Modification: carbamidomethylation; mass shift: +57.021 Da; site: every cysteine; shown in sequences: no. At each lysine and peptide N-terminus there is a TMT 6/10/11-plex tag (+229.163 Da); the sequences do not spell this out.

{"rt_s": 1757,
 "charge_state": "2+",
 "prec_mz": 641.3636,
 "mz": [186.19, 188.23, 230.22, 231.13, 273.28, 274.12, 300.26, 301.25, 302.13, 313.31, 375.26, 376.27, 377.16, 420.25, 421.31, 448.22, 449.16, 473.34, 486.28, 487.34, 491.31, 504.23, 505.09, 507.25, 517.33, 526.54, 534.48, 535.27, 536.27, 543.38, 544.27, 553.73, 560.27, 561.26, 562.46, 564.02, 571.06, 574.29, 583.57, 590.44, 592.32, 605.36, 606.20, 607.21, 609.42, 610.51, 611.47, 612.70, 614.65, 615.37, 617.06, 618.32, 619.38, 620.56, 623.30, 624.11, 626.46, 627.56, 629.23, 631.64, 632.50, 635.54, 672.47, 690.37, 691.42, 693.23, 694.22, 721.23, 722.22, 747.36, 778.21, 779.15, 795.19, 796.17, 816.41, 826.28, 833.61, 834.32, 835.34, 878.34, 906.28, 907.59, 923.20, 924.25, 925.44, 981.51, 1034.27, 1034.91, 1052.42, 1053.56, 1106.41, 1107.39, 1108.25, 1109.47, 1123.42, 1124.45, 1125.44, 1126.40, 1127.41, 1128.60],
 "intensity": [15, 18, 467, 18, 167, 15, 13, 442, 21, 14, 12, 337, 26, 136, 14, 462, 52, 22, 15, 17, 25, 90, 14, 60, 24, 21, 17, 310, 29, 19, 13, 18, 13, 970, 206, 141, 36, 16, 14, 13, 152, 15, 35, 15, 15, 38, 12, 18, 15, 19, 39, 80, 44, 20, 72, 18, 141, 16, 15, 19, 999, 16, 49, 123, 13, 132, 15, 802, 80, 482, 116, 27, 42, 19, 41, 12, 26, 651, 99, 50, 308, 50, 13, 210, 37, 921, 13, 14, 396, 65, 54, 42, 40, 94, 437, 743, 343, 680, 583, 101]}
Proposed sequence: AFSGEGQK (prob. 0.99)
Mods: only the fixed ones; Precursor mass error: -0.3 ppm; Matched intensity: 58%; Bond coverage: 7 of 7; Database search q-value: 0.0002; Stretches of unproven order: none
Fragment ions: 273.28 a1; 301.25 b1; 376.27 y1; 377.16 y1 13C; 420.25 a2; 448.22 b2; 449.16 b2 13C; 491.31 y7(2+); 504.23 y2; 505.09 y2 13C; 507.25 a3; 517.33 b3-H2O; 535.27 b3; 536.27 b3 13C; 561.26 y3; 592.32 b4; 632.50 prec-H2O(2+); 672.47 y4-H2O; 690.37 y4; 691.42 y4 13C; 693.23 a5; 721.23 b5; 722.22 b5 13C; 747.36 y5; 778.21 b6; 779.15 b6 13C; 816.41 y6-H2O; 834.32 y6; 835.34 y6 13C; 878.34 a7; 906.28 b7; 981.51 y7

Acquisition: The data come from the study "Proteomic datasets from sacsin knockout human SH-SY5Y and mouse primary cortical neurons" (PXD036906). Sample origin: Mus musculus. The study asks how loss of sacsin, the protein mutated in the inherited cerebellar ataxia ARSACS, causes cellular deficits. Sacsin knockout and wild type human SH-SY5Y cells and mouse primary cortical neurons were profiled by proteome, phosphoproteome, kinome and surfaceome analyses. The single run here is a TMT-multiplexed primary neuron proteome search result that combines both genotypes. Proteins were cut into peptides with trypsin. Fragmentation | CID. Fragments were measured at unit resolution, so match them within 0.5 m/z.